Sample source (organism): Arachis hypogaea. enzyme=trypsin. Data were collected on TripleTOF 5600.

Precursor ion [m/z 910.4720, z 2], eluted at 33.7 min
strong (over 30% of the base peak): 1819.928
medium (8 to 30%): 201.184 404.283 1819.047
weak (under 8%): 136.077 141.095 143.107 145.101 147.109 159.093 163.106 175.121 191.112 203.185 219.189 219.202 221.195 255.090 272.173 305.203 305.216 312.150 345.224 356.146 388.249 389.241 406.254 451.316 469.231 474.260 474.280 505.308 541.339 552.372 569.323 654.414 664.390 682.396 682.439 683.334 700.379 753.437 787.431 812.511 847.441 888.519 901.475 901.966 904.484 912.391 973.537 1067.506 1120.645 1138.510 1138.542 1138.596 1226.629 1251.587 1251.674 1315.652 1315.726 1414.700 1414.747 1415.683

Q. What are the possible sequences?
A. [+304.2054]-TYIAYGFPEELGR 0.99

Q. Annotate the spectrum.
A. {"b1": 406.254, "b2": 569.323, "y9": 1067.506, "b3": 682.396, "y3": 345.224, "y6-NH3": 683.334, "p-H2O^2": 901.475, "y1": 175.121, "y10": 1138.542, "b4": 753.437, "y12": 1414.700, "int PEE": 356.146, "imm(Y)": 136.077, "p-NH3^2": 901.966, "y4": 474.260, "b3-H2O": 664.390, "y7": 847.441, "b6": 973.537, "a3": 654.414, "a2": 541.339}

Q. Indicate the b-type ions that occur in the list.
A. b1, b2, b3, b4 and b6.

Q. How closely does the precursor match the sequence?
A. With a calculated m/z of 910.4802, the error comes to -9.0 ppm.